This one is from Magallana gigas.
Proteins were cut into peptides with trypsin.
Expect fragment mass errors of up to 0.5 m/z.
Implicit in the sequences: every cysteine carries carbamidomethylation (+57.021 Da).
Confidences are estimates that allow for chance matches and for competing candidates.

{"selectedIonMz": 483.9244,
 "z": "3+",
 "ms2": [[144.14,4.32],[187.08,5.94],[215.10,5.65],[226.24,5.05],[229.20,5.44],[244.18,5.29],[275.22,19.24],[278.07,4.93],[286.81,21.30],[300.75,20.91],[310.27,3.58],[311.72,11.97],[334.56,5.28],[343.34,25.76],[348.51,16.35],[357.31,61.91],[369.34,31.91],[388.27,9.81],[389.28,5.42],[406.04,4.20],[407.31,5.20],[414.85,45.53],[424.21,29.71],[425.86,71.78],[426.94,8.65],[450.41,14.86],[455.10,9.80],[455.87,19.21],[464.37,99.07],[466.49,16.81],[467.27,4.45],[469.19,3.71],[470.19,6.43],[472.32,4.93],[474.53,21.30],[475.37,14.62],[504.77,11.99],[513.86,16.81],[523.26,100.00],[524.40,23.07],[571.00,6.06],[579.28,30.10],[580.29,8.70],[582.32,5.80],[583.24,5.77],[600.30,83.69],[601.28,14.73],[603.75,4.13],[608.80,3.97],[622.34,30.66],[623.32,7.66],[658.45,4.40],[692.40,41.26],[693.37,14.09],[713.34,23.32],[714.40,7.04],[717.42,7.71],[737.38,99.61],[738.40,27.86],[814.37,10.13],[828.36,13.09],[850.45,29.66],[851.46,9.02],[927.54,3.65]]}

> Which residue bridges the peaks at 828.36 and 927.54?
The interval measures 99.18 and matches valine (V), residue mass 99.07.

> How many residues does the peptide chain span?
Number of residues: 12.

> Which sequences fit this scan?
* DKNEILDVVNYK, probability 99%

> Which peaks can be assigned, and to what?
300.75 -> b5^2+; 310.27 -> y2; 311.72 -> y5^2+; 357.31 -> b6^2+; 369.34 -> y6^2+; 414.85 -> b7^2+; 424.21 -> y3; 425.86 -> y7^2+; 464.37 -> b8^2+; 469.19 -> b4-H2O; 470.19 -> b4-NH3; 504.77 -> b9-H2O^2+; 513.86 -> b9^2+; 523.26 -> y4; 524.40 -> y4 13C; 571.00 -> b10^2+; 582.32 -> b5-H2O; 600.30 -> b5; 601.28 -> b5 13C; 603.75 -> y10^2+; 622.34 -> y5; 623.32 -> y5 13C; 713.34 -> b6; 714.40 -> b6 13C; 737.38 -> y6; 738.40 -> y6 13C; 828.36 -> b7; 850.45 -> y7; 851.46 -> y7 13C; 927.54 -> b8